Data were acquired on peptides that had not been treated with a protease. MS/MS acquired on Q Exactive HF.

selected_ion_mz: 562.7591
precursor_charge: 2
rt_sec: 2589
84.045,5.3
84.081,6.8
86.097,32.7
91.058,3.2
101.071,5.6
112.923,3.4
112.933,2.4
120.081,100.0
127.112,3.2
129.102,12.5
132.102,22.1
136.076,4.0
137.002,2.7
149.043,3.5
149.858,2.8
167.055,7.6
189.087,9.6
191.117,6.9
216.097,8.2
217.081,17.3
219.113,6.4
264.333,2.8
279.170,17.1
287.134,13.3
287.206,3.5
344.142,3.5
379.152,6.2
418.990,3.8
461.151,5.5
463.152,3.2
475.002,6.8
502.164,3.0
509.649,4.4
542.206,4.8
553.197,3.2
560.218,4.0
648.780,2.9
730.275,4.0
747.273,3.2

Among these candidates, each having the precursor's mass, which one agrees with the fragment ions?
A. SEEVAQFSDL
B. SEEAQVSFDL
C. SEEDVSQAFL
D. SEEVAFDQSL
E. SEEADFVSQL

Option C, SEEDVSQAFL.

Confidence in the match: firm
Marked peaks: 132.102 [y1] | 279.170 [y2] | 217.081 [b2] | 461.151 [b4] | 560.218 [b5] | 542.206 [b5-H2O] | 189.087 [a2] | 191.117 [internal AF-CO] | 216.097 [internal SQ] | 219.113 [internal AF] | 287.134 [internal SQA] | 344.142 [internal EDV] | 84.045 [immonium E-H2O] | 86.097 [immonium L/I] | 101.071 [immonium Q] | 120.081 [immonium F]